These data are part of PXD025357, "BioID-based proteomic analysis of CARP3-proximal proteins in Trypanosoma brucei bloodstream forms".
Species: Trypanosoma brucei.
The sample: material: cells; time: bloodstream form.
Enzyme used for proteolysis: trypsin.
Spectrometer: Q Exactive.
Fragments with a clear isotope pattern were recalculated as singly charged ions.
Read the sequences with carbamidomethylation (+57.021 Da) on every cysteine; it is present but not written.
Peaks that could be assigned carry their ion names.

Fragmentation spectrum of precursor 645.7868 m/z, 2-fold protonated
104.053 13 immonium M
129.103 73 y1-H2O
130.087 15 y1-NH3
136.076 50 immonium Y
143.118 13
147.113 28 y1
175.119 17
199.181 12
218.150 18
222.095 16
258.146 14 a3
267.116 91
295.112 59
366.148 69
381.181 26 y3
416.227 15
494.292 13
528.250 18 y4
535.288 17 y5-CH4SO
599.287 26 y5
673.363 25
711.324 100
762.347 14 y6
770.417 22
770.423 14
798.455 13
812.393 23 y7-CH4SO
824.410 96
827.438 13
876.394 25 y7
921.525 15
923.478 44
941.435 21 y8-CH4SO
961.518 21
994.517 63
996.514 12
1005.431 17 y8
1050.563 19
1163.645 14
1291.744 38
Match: N[+0.9840]GLENYAFSM[+15.9949]K (high, 95%)
Molecular formula: C56H83N13O20S
Theoretical neutral mass: 1289.5598 Da
Precursor error: -0.6 ppm
Bonds covered: 7 of 10
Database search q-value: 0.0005
Neutral mass: 1289.559 Da
Order taken from the database: N1-L3, S9-M10